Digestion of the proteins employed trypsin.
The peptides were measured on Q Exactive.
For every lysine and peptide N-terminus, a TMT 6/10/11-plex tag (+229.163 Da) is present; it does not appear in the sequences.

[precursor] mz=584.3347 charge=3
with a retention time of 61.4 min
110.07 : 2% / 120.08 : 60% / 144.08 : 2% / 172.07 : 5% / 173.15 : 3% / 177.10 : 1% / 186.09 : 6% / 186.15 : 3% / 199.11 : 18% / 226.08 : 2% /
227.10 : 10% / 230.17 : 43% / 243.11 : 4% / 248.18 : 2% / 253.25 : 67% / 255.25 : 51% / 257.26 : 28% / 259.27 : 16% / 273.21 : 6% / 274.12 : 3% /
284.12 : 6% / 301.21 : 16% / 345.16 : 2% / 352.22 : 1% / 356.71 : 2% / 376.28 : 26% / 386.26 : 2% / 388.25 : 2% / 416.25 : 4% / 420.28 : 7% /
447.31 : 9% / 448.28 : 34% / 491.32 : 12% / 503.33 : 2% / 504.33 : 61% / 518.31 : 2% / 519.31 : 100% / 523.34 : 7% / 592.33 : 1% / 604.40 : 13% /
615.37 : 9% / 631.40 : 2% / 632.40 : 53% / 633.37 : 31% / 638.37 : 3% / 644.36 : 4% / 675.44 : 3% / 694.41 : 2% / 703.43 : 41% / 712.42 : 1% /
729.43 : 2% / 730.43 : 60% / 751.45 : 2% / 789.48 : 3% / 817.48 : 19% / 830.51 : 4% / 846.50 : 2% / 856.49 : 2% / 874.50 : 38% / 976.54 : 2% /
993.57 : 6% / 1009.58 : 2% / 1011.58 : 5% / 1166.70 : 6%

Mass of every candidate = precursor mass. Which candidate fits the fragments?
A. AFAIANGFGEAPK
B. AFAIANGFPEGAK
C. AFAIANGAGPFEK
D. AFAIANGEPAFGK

B, which is AFAIANGFPEGAK. The matched b and y ions number 9 for A, 12 for B, 8 for C and 8 for D.

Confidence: almost certain
Explained peaks: 519.31: b3+, 504.33: y3+, 730.43: y5+, 120.08: F immonium, 632.40: b4+, 230.17: intact tag, 703.43: b5+, 874.50: b7+, 448.28: b2+, 633.37: y4+, 376.28: y1+, 817.48: b6+, 199.11: PE-CO internal, 301.21: b1+, 604.40: a4+, 491.32: a3+, 227.10: PE internal, 615.37: y4-H2O+, 447.31: y2+, 420.28: a2+, 284.12: PEG internal, 186.09: AN internal, 273.21: a1+, 172.07: NG internal, 243.11: ANG internal, 675.44: a5+, 789.48: a6+, 356.71: y5-H2O++, 846.50: a7+, 856.49: b7-H2O+, 144.08: NG-CO internal, 712.42: y5-H2O+